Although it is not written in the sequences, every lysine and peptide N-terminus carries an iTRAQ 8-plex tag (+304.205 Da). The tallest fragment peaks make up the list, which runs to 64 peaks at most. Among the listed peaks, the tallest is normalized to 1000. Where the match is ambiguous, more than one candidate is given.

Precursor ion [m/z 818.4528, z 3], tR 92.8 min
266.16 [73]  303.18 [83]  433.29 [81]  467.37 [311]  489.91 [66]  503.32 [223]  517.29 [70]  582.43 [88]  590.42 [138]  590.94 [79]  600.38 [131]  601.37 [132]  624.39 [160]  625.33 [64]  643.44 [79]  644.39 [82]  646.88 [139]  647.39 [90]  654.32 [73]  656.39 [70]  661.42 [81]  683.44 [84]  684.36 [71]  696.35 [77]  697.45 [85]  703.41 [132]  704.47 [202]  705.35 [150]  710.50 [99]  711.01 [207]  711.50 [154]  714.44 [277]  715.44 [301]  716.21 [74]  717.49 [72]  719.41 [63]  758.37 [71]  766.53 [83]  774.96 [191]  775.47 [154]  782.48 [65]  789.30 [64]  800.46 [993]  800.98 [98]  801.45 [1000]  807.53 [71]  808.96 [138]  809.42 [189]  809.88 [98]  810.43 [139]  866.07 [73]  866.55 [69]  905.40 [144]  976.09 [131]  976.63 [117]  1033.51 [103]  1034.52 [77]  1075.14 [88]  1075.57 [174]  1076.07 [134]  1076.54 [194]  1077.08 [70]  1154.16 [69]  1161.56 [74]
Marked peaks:
| m/z | ion |
|---|---|
| 303.18 | y2 |
| 503.32 | y4 |
| 905.40 | y8 |
| 1033.51 | y9 |
| 517.29 | y9²⁺ |
| 1161.56 | y10 |
| 433.29 | b2²⁺ |
| 489.91 | b3²⁺ |
| 590.42 | b5²⁺ |
| 646.88 | b6²⁺ |
| 711.01 | b7²⁺ |
| 774.96 | b8²⁺ |
| 976.09 | b12²⁺ |
| 1076.54 | b14²⁺ |
| 600.38 | y5-H2O |
| 601.37 | y5-NH3 |
| 800.46 | y7-H2O |
| 801.45 | y7-NH3 |
| 866.07 | b10-H2O²⁺ |
| 1034.52 | y9+i |
Likeliest peptide: KQISNLQQSISDAEQR
P(correct): 99%
Chemical formula: C89[13C]14H177N31[15N]2O35; Monoisotopic mass: 2452.3495 Da; Bonds covered: 8 of 15; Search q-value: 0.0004; Protein match: Keratin, type II cytoskeletal 1 (KRT1, P04264); Protein positions: 417-432; Observed mass: 2452.337 Da; Order not fixed by the main ion series: K1-Q2, S4-N5, S9-D12, A13-E14, Q15-R16

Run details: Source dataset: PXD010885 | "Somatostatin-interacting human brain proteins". Biological source: Homo sapiens. Sample conditions: material: brain frontal lobe extract; clinical group: non-dementia postmortem; extract: streptavidin affinity capture eluate with biotinylated somatostatin peptide baits; mixed baits: SST28, SST14, SST14Δ7–10 control. Enzymatic digestion was performed using trypsin. MS/MS on Orbitrap Fusion ETD, fragmentation by CID. Fragments were measured at unit resolution, so match them within 0.5 m/z.